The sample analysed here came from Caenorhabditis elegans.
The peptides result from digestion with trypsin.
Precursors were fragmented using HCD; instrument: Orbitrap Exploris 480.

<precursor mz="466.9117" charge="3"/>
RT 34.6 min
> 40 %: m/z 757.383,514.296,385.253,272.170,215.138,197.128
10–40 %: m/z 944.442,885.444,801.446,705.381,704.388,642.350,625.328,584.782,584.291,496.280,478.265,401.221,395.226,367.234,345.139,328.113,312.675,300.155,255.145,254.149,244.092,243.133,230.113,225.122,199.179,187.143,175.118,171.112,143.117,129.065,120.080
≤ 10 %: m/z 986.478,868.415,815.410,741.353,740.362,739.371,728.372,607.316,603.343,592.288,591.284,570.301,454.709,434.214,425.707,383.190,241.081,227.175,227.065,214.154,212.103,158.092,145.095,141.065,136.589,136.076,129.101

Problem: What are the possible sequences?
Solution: ELGLTQDQEIPR
P(correct): 0.99

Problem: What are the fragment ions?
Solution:
136.589	y2^2
143.117	int. LG-CO
158.092	y1-NH3
171.112	int. LG
175.118	y1
212.103	int. TQ-H2O
215.138	a2
225.122	b2-H2O
230.113	int. TQ
243.133	b2
244.092	int. QD
255.145	y2-NH3
272.170	y2
300.155	b3
312.675	y5-H2O^2
345.139	int. TQD
385.253	y3
395.226	b4-H2O
434.214	y7-H2O^2
496.280	b5-H2O
514.296	b5
625.328	b6-NH3
642.350	b6
739.371	b7-H2O
740.362	y6-NH3
757.383	b7
868.415	b8-NH3
885.444	b8
986.478	y8

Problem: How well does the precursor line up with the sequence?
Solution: The calculated m/z comes out at 466.9123, for an error of -1.3 ppm.

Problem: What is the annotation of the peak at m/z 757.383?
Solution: m/z: 757.383 | Ion: b7 | Description: the first 7 residues (ELGLTQD), charge 1+

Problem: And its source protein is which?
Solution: Protein sepa-1 (sepa-1, G5EC37), residues 415 to 426.

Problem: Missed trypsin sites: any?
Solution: Zero.